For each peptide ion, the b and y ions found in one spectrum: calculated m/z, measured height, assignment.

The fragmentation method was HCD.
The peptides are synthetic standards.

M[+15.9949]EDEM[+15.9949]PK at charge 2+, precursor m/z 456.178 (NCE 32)
[147.113,1467] y1
[244.166,10000] y2
[277.085,902] b2
[391.201,1176] y3
[520.244,1191] y4
[635.271,5718] y5
[764.313,1282] y6

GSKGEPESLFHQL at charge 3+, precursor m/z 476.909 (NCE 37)
[132.102,570] y1
[145.061,594] b2
[260.160,2019] y2
[273.156,736] b3
[278.640,1476] b6^2
[330.177,1299] b4
[397.219,5044] y3
[459.220,10000] b5
[544.288,2856] y4
[550.275,178] y9^2
[556.273,1550] b6
[657.372,558] y5
[685.315,1121] b7
[744.404,1311] y6
[772.347,622] b8

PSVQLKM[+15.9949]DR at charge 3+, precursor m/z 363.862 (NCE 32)
[175.119,10000] y1
[185.092,3665] b2
[283.142,710] y4^2
[284.160,1481] b3
[290.146,2417] y2
[339.684,779] y5^2
[403.713,2791] y6^2
[412.219,4604] b4
[437.181,6055] y3
[453.247,2156] y7^2
[496.763,8706] y8^2
[525.303,822] b5
[565.276,5488] y4
[678.360,6177] y5
[806.419,4397] y6

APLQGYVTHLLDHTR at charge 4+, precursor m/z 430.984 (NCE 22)
[169.097,609] b2
[207.116,241] y3^2
[276.167,234] y2
[282.181,221] b3
[297.831,177] y7^3
[321.172,50] y5^2
[331.514,265] y8^3
[364.537,109] y9^3
[377.714,295] y6^2
[410.240,161] b4
[413.226,10000] y3
[418.891,114] y10^3
[437.898,780] y11^3
[446.243,853] y7^2
[467.261,205] b5
[480.585,629] y12^3
[482.589,54] b13^3
[484.253,125] b9^2
[496.767,1421] y8^2
[518.279,1591] y13^3
[528.253,157] y4
[546.301,815] y9^2
[550.630,1616] y14^3
[627.833,134] y10^2
[630.325,399] b6
[641.337,247] y5
[654.851,180] b12^2
[656.344,1954] y11^2
[720.373,526] y12^2
[729.393,154] b7
[754.421,192] y6
[830.441,40] b8

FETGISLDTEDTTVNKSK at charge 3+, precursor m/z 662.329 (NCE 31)
[147.113,1635] y1
[234.145,1809] y2
[277.118,10000] b2
[362.240,904] y3
[378.166,917] b3
[389.227,636] y7^2
[435.187,489] b4
[446.740,651] y8^2
[476.283,2830] y4
[511.262,282] y9^2
[548.271,355] b5
[561.786,966] y10^2
[575.351,1570] y5
[619.299,2139] y11^2
[675.841,2076] y12^2
[676.399,1354] y6
[719.357,8062] y13^2
[775.899,1941] y14^2
[777.446,2296] y7
[804.410,3911] y15^2
[854.934,8638] y16^2
[892.473,2942] y8
[919.455,1210] y17^2
[1021.516,1516] y9
[1122.564,2094] y10
[1237.591,2815] y11
[1350.675,819] y12
[1437.707,1486] y13

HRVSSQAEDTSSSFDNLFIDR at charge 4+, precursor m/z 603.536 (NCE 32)
[175.119,4956] y1
[290.146,1826] y2
[348.183,1049] b6^2
[383.701,782] b7^2
[403.230,3389] y3
[448.223,827] b8^2
[505.736,4106] b9^2
[550.298,10000] y4
[556.260,3665] b10^2
[567.300,563] b5
[599.776,1005] b11^2
[663.382,3579] y5
[686.808,1026] b13^2
[766.395,988] b7
[777.425,3030] y6
[817.856,2036] b15^2
[874.877,3179] b16^2
[892.452,4258] y7
[895.438,768] b8

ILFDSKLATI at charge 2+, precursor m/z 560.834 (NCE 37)
[132.102,3704] y1
[227.175,10000] b2
[233.150,2678] y2
[545.366,1852] y5
[632.398,4077] y6
[704.398,2732] b6
[747.425,4998] y7
[894.493,4028] y8

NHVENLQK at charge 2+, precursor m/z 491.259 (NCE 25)
[147.113,2769] y1
[252.109,9165] b2
[275.171,891] y2
[351.178,2377] b3
[354.177,648] b6^2
[434.238,5771] y7^2
[480.220,487] b4
[594.263,1637] b5
[631.341,3682] y5
[707.347,2573] b6
[730.409,10000] y6
[835.406,2942] b7

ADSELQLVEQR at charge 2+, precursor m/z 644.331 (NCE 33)
[175.119,1858] y1
[187.071,2469] b2
[274.103,1787] b3
[303.178,4395] y2
[386.719,105] y6^2
[403.146,1848] b4
[432.220,5161] y3
[443.261,194] y7^2
[516.230,869] b5
[531.289,5811] y4
[551.299,24] y9^2
[644.373,10000] y5
[757.373,297] b7
[772.431,7749] y6
[856.441,95] b8
[885.515,4705] y7
[1014.558,878] y8
[1101.590,1057] y9
[1216.617,113] y10